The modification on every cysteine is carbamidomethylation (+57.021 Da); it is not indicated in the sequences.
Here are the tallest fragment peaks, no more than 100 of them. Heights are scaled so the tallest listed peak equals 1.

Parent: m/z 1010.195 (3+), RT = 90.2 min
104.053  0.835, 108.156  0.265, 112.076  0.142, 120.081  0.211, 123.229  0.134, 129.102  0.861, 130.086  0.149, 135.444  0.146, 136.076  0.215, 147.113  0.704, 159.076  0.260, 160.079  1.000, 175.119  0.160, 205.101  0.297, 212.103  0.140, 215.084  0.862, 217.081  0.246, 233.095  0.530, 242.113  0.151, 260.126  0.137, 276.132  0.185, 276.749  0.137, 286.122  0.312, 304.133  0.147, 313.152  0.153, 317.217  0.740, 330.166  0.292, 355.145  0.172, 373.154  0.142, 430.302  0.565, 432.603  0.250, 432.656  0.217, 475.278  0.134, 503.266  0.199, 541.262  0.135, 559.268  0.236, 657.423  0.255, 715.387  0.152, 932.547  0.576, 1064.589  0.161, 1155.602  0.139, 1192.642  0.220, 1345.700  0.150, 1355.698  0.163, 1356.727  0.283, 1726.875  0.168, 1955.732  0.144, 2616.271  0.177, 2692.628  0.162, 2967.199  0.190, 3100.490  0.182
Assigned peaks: 104.053 -> imm(M); 120.081 -> imm(F); 129.102 -> y1-H2O; 130.086 -> y1-NH3; 136.076 -> imm(Y); 147.113 -> y1; 159.076 -> internal-AS; 205.101 -> a2; 215.084 -> b2-H2O; 217.081 -> internal-SE; 233.095 -> b2; 276.132 -> internal-FQ; 286.122 -> b3-H2O; 304.133 -> b3; 317.217 -> y3; 330.166 -> internal-SEL; 373.154 -> b4-H2O; 430.302 -> y4; 657.423 -> y6; 932.547 -> y8; 1192.642 -> y10; 1355.698 -> y11
Putative peptide: MTASAASELILSKEQLYEMFQNILGIK, probability 90%
Molecular formula: C135H222N32O42S2; Bonds covered: 9 of 26; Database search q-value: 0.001; Organism: Mus musculus; Neutral mass: 3027.563 Da; Order taken from the database: M1-T2, S4-L16, E18-M19, F20-Q21, N22-I23, G25-I26

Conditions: Taxonomy: Mus musculus. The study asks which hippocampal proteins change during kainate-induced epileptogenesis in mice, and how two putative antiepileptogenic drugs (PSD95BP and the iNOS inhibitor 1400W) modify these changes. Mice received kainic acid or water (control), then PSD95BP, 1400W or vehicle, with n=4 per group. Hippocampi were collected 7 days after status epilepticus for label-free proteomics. Sample details: strain: C57BL/6J; material: hippocampus; time: 7 days after status epilepticus induction. The digest was prepared with trypsin. Data were collected on Q Exactive.